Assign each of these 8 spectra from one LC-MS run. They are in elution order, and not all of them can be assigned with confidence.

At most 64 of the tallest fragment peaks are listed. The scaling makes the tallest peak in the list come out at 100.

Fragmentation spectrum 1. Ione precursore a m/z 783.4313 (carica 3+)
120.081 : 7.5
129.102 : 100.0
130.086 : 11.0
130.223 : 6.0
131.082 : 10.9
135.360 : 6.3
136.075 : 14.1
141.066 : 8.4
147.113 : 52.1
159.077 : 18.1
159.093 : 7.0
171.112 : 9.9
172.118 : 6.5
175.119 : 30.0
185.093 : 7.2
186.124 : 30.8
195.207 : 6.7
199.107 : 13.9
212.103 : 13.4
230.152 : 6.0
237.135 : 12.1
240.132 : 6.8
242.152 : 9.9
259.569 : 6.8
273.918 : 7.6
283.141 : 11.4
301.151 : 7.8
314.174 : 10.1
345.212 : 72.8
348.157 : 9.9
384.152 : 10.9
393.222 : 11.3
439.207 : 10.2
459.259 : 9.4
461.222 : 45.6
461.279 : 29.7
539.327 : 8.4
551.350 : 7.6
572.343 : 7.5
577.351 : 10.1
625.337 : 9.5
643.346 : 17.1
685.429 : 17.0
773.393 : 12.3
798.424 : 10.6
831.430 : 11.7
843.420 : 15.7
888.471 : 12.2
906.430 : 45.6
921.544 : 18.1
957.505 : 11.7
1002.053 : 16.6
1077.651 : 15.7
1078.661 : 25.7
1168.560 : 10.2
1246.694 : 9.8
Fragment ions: 147.113 y1 +K | 345.212 y3 +PT | 459.259 y4 +N | 572.343 y5 +L | 685.429 y6 +I | 921.544 y8 +HV | 461.279 y8(2+) | 1077.651 y10 +GV | 539.327 y10(2+) | 159.077 b2 +GT | 643.346 b7 | 843.420 b9 +EA | 831.430 b17(2+) | 129.102 y1-H2O | 130.086 y1-NH3 | 230.152 y2-H2O | 141.066 b2-H2O | 212.103 b3-H2O | 384.152 b5-H2O | 625.337 b7-H2O | 773.393 b16-NH3(2+) | 131.082 a2 | 171.112 int. PT-CO | 186.124 int. GK | 199.107 int. PT | 237.135 int. VH | 242.152 int. LQ | 301.151 int. DGK | 314.174 int. IEA | 1078.661 y10 13C
Leading candidate: GTADGKIEALQNAGVHVILNPTK selected as M+2
Probability: 0.80
Other possibilities: GTADGKIEALQN[Deamidated]AGVHVILNPTK selected as M+1 (confidence 0.10)

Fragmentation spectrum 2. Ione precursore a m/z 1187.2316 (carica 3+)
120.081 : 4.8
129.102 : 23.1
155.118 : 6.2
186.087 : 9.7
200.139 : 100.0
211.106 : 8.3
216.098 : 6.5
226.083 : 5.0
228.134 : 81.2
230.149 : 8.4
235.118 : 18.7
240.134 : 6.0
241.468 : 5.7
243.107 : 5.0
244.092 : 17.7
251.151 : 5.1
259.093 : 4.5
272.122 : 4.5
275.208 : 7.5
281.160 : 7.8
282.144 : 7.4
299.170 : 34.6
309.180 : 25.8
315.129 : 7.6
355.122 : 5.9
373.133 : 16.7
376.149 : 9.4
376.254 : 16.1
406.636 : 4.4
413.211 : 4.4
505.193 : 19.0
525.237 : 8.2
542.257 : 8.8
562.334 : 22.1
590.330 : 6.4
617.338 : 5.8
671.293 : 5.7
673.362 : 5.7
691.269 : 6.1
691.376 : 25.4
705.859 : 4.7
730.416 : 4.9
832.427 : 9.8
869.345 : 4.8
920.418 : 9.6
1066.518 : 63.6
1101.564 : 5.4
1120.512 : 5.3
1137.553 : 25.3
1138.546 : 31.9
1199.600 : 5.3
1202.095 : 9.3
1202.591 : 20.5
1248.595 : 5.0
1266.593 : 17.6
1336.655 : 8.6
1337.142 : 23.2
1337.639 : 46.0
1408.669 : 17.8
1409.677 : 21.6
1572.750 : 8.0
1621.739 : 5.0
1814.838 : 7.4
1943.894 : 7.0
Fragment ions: 275.208 y2 +KK | 376.254 y3 +T | 562.334 y4 +W | 691.376 y5 +E | 1066.518 y8 +PYD | 1137.553 y9 +A | 1266.593 y10 +E | 1337.639 y11 +A | 1408.669 y12 +A | 1814.838 y15 +N[Deamidated]QY | 1202.591 y20(2+) | 1337.142 y23(2+) +PTA | 228.134 b2 +NL | 299.170 b3 +A | 413.211 b4 +N | 542.257 b5 +E | 671.293 b6 +E | 129.102 y1-H2O | 673.362 y5-H2O | 1120.512 y9-NH3 | 1248.595 y10-H2O | 1621.739 y28-H2O(2+) | 211.106 b2-NH3 | 281.160 b3-H2O | 282.144 b3-NH3 | 525.237 b5-NH3 | 200.139 a2 | 186.087 int. AN | 216.098 int. NT | 226.083 int. NE-H2O | 230.149 int. TK | 235.118 int. PH | 244.092 int. NE | 251.151 int. HL | 259.093 int. EE | 272.122 int. AAE | 315.129 int. ANE | 355.122 int. NEE-H2O | 373.133 int. NEE | 376.149 int. PYD | 505.193 int. PYDE | 590.330 int. PHLIE | 617.338 int. PTAPHL | 691.269 int. PYDEW | 1409.677 y12 13C
Leading candidate: NLANEENTPTAPHLIEN[Deamidated]QYAAEAPYDEWTKK selected as M+1
Probability: 0.60
Other possibilities: NLANEENTPTAPHLIENQ[Deamidated]YAAEAPYDEWTKK selected as M+1 (confidence 0.15); NLANEENTPTAPHLIENQYAAEAPYDEWTKK selected as M+2 (confidence 0.10)

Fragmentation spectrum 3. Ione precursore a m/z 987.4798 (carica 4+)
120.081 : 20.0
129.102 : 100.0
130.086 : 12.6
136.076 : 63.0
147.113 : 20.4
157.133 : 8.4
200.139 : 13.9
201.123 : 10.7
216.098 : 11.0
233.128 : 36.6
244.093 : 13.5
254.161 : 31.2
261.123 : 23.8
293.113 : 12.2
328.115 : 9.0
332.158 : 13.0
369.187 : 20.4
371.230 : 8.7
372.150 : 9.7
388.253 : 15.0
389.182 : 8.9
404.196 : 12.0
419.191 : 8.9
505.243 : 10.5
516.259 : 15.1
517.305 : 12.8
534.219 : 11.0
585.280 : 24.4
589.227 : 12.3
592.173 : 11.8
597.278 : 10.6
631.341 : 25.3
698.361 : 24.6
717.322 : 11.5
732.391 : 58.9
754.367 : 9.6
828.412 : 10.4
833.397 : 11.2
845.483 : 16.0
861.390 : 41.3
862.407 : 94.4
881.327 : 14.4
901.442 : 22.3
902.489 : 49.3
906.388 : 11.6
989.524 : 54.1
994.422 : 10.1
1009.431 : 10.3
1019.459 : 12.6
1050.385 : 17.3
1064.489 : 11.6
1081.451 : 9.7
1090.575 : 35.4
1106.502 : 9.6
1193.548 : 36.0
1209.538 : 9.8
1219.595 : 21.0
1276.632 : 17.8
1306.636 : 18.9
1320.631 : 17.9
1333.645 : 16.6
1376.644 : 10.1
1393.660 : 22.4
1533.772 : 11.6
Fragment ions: 147.113 y1 +K | 388.253 y3 +QL | 517.305 y4 +E | 631.341 y5 +N | 732.391 y6 +T | 845.483 y7 +L | 902.489 y8 +G | 989.524 y9 +S | 1090.575 y10 +T | 1219.595 y11 +E | 1333.645 y12 +N | 1533.772 y14 +SL | 1276.632 y23(2+) | 754.367 b7 | 901.442 b8 +F | 1064.489 b9 +Y | 1193.548 b10 +E | 597.278 b10(2+) | 1306.636 b11 +L | 1393.660 b12 +S | 129.102 y1-H2O | 130.086 y1-NH3 | 371.230 y3-NH3 | 1376.644 b12-NH3 | 1019.459 b18-H2O(2+) | 157.133 a2 | 200.139 int. AK | 201.123 int. LS | 216.098 int. TN | 233.128 int. PY-CO | 244.093 int. NE | 261.123 int. PY | 293.113 int. YE | 328.115 int. PDD | 332.158 int. PYA | 372.150 int. NEQ | 419.191 int. SPYA | 534.219 int. PYASD | 589.227 int. PDDNF | 120.081 imm F | 136.076 imm Y
Leading candidate: LAKPDDNFYELSPYASDEKDLSLNETSGLTNEQLK selected as M+2
Probability: 0.99

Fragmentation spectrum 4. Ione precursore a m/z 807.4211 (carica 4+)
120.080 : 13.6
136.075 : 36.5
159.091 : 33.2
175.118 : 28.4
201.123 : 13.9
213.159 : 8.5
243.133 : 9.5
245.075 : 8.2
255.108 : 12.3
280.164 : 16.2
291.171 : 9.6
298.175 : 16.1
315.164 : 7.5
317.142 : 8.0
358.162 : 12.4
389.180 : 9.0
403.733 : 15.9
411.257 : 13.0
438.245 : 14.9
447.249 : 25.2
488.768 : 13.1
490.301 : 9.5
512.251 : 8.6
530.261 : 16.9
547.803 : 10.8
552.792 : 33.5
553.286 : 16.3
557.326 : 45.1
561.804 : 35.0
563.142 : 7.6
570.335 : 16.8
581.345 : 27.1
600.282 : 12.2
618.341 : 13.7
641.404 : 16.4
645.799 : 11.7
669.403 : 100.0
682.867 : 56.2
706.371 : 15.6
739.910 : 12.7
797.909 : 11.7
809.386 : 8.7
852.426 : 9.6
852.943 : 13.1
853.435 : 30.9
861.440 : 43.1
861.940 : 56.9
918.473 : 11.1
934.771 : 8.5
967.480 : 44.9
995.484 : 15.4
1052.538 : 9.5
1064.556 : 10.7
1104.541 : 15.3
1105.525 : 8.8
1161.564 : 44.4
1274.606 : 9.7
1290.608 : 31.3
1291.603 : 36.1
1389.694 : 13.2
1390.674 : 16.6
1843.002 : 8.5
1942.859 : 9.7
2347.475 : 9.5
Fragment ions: 175.118 y1 +R | 490.301 y4 +TLT | 706.371 y6 +SE | 853.435 y7 +F | 967.480 y8 +N | 1104.541 y9 +H | 1161.564 y10 +G | 1290.608 y11 +E | 645.799 y11(2+) | 1389.694 y12 +V | 809.386 y14(2+) +DI | 852.426 y22(3+) | 918.473 y24(3+) +VV | 570.335 b5 | 669.403 b6 +V | 403.733 b7(2+) +H | 447.249 b8(2+) +S | 561.804 b10(2+) +TQ | 618.341 b11(2+) +I | 682.867 b12(2+) +E | 861.440 b15(2+) +IED | 438.245 b8-H2O(2+) | 488.768 b9-H2O(2+) | 552.792 b10-H2O(2+) | 553.286 b10-NH3(2+) | 852.943 b15-NH3(2+) | 641.404 a6 | 201.123 int. LS | 213.159 int. IV | 243.133 int. IE | 245.075 int. ED | 315.164 int. NLS | 358.162 int. IED | 120.080 imm F | 861.940 b15(2+) 13C | 1291.603 y11 13C
Leading candidate: RNLSVVHSTQIEIEDIVEGHNFSETLTR selected as M+3
Probability: 0.90

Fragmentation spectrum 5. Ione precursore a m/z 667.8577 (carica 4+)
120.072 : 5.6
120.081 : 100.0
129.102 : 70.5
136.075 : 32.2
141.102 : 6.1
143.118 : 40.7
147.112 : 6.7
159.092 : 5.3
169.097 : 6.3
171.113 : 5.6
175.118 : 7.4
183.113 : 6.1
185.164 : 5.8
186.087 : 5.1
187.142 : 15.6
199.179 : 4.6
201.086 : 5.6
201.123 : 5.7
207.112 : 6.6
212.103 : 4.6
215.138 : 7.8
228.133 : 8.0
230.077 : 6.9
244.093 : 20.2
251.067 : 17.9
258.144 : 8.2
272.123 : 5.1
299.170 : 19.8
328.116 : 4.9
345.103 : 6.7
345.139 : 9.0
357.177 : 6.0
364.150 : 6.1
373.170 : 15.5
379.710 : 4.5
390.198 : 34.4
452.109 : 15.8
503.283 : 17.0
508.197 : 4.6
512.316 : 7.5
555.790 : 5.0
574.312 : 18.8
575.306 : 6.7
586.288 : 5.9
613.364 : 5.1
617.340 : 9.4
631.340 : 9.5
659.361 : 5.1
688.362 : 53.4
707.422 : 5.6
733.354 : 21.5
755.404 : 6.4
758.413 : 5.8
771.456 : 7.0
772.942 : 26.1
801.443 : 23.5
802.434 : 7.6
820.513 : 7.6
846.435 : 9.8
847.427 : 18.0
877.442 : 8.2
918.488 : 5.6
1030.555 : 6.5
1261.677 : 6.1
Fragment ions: 147.112 y1 +K | 390.198 y3 +NE | 503.283 y4 +I | 574.312 y5 +A | 688.362 y6 +N | 801.443 y7 +I | 171.113 b2 +GI | 512.316 b5 +KNV | 613.364 b6 +T | 1261.677 b11 | 631.340 b11(2+) | 755.404 b13(2+) +FT | 129.102 y1-H2O | 258.144 y2-H2O | 373.170 y3-NH3 | 141.102 b3-H2O(2+) | 143.118 a2 | 183.113 int. VT-H2O | 186.087 int. NA | 201.123 int. VT | 228.133 int. IN | 244.093 int. QD | 299.170 int. INA | 345.139 int. TQD | 357.177 int. QDL | 120.081 imm F | 136.075 imm Y
Leading candidate: GIKNVTEKDYIFTQDLINAINEK selected as M+2
Probability: 0.98

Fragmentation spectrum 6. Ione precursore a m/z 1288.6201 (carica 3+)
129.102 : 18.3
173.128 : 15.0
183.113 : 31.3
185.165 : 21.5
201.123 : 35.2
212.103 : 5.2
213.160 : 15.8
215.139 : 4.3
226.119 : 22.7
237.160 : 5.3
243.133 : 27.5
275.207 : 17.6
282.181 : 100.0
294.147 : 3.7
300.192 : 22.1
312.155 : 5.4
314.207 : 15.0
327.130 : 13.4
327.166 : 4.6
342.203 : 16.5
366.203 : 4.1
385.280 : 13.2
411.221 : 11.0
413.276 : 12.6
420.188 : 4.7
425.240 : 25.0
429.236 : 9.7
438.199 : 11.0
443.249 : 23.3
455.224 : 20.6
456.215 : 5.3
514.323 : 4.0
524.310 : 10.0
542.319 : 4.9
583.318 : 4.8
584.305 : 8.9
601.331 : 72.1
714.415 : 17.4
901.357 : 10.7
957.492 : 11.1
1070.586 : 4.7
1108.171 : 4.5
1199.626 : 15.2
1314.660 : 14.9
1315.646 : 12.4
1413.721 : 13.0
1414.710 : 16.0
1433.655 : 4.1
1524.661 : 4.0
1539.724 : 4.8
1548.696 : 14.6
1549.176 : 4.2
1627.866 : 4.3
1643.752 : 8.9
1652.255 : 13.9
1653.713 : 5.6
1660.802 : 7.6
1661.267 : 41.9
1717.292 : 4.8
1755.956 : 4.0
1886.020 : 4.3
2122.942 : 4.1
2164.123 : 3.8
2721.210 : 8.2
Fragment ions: 275.207 y2 +KK | 601.331 y5 +PND | 714.415 y6 +L | 957.492 y8 +NE | 1070.586 y9 +L | 1199.626 y10 +E | 1314.660 y11 +D | 1413.721 y12 +V | 1627.866 y14 +TI | 1755.956 y15 +K | 1433.655 y24(2+) | 1548.696 y26(2+) +TE | 1661.267 y28(2+) +PQ | 201.123 b2 +VT | 300.192 b3 +V | 413.276 b4 +L | 542.319 b5 +E | 129.102 y1-H2O | 583.318 y5-H2O | 584.305 y5-NH3 | 1652.255 y28-H2O(2+) | 183.113 b2-H2O | 282.181 b3-H2O | 524.310 b5-H2O | 173.128 a2 | 385.280 a4 | 514.323 a5 | 185.165 int. VL-CO | 212.103 int. PN | 213.160 int. VL | 215.139 int. TI | 226.119 int. PQ | 243.133 int. LE | 314.207 int. TVL | 327.130 int. PND | 327.166 int. PQT | 342.203 int. VLE | 429.236 int. TIVD | 443.249 int. TVLE | 455.224 int. PNDK
Leading candidate: VTVLEPQTENSEDEEN[Deamidated]YEKTIVDELNELPNDKK selected as M+1
Probability: 0.45
Other possibilities: VTVLEPQTEN[Deamidated]SEDEENYEKTIVDELNELPNDKK selected as M+1 (confidence 0.45)

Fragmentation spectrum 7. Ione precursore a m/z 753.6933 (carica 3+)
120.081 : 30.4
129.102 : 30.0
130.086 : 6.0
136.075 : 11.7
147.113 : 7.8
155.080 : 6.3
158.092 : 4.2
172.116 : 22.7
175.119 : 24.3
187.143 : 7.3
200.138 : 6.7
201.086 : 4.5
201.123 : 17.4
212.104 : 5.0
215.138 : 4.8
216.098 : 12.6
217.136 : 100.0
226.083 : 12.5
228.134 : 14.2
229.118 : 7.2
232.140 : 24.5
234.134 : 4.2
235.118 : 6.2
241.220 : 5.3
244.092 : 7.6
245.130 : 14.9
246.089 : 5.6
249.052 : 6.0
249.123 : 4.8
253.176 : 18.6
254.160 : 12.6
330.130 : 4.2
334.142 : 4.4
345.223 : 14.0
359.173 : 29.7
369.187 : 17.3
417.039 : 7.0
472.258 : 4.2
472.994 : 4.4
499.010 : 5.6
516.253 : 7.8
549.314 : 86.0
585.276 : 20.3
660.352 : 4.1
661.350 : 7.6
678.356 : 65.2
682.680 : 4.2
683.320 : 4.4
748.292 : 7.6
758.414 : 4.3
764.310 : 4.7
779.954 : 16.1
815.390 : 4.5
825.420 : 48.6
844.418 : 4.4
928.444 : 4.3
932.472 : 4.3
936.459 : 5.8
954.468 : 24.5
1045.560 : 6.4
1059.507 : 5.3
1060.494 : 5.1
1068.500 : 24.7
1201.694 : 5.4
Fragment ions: 175.119 y1 +R | 232.140 y2 +G | 345.223 y3 +L | 549.314 y5 +GF | 678.356 y6 +E | 825.420 y7 +F | 954.468 y8 +E | 1068.500 y9 +N | 245.130 b2 +MI | 359.173 b3 +N | 472.258 b4 +L | 844.418 b7 +KDE | 1059.507 b9 +TN | 158.092 y1-NH3 | 660.352 y6-H2O | 936.459 y8-H2O | 928.444 b8-NH3 | 217.136 a2 | 200.138 int. IN-CO | 216.098 int. TN | 226.083 int. NE-H2O | 228.134 int. IN | 244.092 int. NE | 246.089 int. NM | 120.081 imm F | 661.350 y6-H2O 13C
Leading candidate: MINLKDETNMNEFEGFLGR selected as M+1
Probability: 0.98

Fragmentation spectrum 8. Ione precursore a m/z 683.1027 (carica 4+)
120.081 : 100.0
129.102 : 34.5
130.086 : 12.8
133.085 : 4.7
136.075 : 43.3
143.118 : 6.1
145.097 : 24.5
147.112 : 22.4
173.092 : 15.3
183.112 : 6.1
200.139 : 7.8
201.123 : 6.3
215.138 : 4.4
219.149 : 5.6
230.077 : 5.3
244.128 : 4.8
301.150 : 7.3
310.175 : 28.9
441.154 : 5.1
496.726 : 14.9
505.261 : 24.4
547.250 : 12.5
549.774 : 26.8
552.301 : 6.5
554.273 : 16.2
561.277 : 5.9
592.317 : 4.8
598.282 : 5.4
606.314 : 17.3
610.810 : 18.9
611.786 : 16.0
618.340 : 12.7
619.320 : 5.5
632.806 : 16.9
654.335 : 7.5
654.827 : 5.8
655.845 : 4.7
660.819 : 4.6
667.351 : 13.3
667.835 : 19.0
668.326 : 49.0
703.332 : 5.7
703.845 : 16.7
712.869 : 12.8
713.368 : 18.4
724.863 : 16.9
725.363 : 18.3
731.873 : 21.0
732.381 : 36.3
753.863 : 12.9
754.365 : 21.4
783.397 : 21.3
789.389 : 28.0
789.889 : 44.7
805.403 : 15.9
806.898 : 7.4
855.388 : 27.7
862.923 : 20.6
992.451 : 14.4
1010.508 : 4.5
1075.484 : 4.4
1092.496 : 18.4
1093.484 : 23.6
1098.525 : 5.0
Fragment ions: 147.112 y1 +K | 505.261 y4 +TQE | 618.340 y5 +I | 732.381 y6 +N | 1092.496 y9 +DNM | 129.102 b2(2+) +KK | 783.397 b7 | 1098.525 b10 +ISD | 549.774 b10(2+) | 606.314 b11(2+) +L | 655.845 b12(2+) +V | 712.869 b13(2+) +N | 130.086 y1-NH3 | 244.128 y4-H2O(2+) | 1075.484 y9-NH3 | 713.368 b13(2+) 13C
Leading candidate: KKNPDAEISDLVNLVDNMNITQEK selected as M+1
Probability: 0.90

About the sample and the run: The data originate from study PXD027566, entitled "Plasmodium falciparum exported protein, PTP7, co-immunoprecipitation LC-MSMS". This sample is of Plasmodium falciparum 3D7 origin. The study characterises PTP7 (PF3D7_0301700), an exported Plasmodium falciparum protein at the Maurer's clefts involved in trafficking the virulence protein EMP1 to the red blood cell surface. GFP-tagged PTP7 was immunoprecipitated from infected red blood cell lysates with GFP-Trap and co-purifying proteins were identified by LC-MS/MS. The digest was prepared with trypsin. Measured on Q Exactive HF.